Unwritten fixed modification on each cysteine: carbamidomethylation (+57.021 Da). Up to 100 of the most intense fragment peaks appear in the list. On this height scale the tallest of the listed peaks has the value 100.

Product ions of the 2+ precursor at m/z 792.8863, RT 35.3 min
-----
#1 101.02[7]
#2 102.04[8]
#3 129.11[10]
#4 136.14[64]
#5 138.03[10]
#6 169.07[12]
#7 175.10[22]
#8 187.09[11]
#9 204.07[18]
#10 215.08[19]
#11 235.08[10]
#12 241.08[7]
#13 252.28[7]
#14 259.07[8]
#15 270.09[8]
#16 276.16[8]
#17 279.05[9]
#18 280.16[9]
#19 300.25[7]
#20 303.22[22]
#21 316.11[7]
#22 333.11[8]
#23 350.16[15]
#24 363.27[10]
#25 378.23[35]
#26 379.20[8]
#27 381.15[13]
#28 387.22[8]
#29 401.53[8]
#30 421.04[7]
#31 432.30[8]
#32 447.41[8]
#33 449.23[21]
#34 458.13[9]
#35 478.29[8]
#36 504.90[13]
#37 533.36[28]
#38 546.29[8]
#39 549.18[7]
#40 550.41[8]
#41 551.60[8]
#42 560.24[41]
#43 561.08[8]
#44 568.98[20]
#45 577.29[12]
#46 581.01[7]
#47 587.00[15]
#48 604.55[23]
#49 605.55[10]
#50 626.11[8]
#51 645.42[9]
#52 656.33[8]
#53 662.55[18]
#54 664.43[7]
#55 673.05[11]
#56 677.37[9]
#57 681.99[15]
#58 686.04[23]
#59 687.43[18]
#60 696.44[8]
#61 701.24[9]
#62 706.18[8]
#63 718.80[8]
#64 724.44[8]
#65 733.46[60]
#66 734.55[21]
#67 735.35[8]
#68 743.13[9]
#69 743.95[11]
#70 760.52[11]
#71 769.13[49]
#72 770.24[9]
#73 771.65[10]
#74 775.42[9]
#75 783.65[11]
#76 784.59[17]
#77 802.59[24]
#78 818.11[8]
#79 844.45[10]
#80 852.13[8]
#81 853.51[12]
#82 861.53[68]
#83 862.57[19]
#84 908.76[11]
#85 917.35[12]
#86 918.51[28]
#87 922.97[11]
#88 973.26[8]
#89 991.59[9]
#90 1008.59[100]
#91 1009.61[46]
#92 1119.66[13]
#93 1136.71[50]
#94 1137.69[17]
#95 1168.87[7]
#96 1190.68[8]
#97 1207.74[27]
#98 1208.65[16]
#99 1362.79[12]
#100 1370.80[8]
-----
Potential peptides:
1. VDYAQFQAETEKR | 0.99
Modifications: none; Theoretical neutral mass: 1583.7580 Da; Share of listed intensity explained: 57%; Bonds covered: 11 of 12; Protein's organism: Toxoplasma gondii; Neutral mass: 1583.758 Da
Ion assignments: imm(Y) 136.14, y1 175.10, a2 187.09, b2 215.08, y2 303.22, a3 350.16, b3 378.23, b3 iso1 379.20, y3 432.30, b4 449.23, y8^2+ 504.90, y4 533.36, a5 549.18, b5-NH3 560.24, b5-NH3 iso1 561.08, y9^2+ 568.98, b5 577.29, y10^2+ 604.55, y5-NH3 645.42, y5 662.55, y11^2+ 686.04, a6 696.44, b6 724.44, y6 733.46, y6 iso1 734.55, y7-NH3 844.45, y7 861.53, y7 iso1 862.57, y8-NH3 991.59, y8 1008.59, y8 iso1 1009.61, y9 1136.71, y9 iso1 1137.69, y10-NH3 1190.68, y10 1207.74, y10 iso1 1208.65, y11 1370.80

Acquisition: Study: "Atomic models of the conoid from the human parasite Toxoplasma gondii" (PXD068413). Derived from Toxoplasma gondii. Proteins were subjected to digestion with trypsin. Mass spectrometer: Orbitrap Eclipse. Expect fragment mass errors of up to 0.5 m/z.